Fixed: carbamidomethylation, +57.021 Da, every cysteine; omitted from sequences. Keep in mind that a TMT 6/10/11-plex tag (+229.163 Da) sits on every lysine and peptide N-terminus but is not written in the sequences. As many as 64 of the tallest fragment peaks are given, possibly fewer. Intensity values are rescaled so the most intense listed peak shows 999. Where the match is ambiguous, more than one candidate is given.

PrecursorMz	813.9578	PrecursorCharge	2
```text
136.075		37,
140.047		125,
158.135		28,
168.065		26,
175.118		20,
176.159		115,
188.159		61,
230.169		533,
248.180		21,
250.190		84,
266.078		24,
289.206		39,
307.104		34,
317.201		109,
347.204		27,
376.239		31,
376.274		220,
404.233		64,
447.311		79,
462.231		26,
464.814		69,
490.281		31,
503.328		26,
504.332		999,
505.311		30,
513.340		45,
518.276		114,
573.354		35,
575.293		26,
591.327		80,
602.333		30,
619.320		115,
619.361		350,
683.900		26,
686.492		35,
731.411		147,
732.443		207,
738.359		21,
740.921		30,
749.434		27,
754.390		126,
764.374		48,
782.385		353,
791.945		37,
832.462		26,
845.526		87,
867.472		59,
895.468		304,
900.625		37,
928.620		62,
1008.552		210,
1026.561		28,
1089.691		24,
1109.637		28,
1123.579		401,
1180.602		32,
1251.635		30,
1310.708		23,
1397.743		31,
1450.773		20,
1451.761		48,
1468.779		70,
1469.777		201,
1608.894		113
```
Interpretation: SSNTYILN(+0.98)GAK [almost certain]
Modified residues: deamidation on N8 | Elemental formula: C66[13C]8H121N15[15N]2O23 | Precursor mass error: -1.2 ppm | Share of listed intensity explained: 72% | Cleavages seen: 10 of 10 | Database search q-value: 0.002 | Source protein: glutaryl-CoA dehydrogenase (ETF) (NEMVEDRAFT_v1g159736, A7RKC0) | Position in protein: 135-145
Ions assigned: Y immonium (136.075), cleaved tag (230.169), a1 (289.206), b1 (317.201), a2 (376.239), y1 (376.274), b2 (404.233), y2 (447.311), a3 (490.281), y3 (504.332), b3 (518.276), a4 (591.327), y4-17 (602.333), b4 (619.320), y4 (619.361), y5 (732.443), a5 (754.390), b5-18 (764.374), b5 (782.385), y6 (845.526), a6 (867.472), b6 (895.468), b7 (1008.552), y8 (1109.637), b8 (1123.579), b9 (1180.602), b10 (1251.635), y10 (1310.708)

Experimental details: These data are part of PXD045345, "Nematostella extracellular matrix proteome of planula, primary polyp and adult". Species sampled: Nematostella vectensis. Recorded for this sample: material: decellularized mesoglea (extracellular matrix). Protein cleavage by trypsin. The instrument was Q Exactive.